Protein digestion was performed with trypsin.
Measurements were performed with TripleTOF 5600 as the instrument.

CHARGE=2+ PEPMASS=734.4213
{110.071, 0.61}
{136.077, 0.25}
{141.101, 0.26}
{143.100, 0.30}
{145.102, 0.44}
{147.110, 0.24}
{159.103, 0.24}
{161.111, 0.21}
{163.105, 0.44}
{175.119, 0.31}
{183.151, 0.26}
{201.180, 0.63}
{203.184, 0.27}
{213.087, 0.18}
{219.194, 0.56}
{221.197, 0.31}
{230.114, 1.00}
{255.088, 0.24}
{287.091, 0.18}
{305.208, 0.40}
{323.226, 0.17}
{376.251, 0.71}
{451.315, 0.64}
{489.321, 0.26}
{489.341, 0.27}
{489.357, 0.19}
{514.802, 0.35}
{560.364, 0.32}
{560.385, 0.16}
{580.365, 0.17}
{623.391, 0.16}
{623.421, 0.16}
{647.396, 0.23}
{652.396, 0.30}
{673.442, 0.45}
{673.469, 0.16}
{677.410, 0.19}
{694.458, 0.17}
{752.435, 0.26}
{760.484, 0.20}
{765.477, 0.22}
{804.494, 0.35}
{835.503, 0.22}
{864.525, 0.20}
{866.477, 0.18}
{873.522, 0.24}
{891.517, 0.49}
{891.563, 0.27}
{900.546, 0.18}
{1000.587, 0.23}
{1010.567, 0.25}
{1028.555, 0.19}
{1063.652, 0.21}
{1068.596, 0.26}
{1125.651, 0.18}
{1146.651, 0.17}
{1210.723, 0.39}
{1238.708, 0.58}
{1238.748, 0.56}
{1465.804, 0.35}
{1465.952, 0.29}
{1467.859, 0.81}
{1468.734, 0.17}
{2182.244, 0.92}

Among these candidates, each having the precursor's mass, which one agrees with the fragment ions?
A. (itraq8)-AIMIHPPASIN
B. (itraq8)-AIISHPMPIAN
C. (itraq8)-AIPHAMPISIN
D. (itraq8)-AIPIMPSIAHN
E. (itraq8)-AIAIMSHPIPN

It is E, (itraq8)-AIAIMSHPIPN.

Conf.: 99%
Fragment ions: y2 230.11, b1 376.25, b2 489.34, b3 560.36, b4 673.44, b5 804.49, b6 891.52, b7^2 514.80, b8 1125.65, b9 1238.71, y2-NH3 213.09, b6-H2O 873.52, b7-H2O 1010.57, a9 1210.72, immonium H 110.07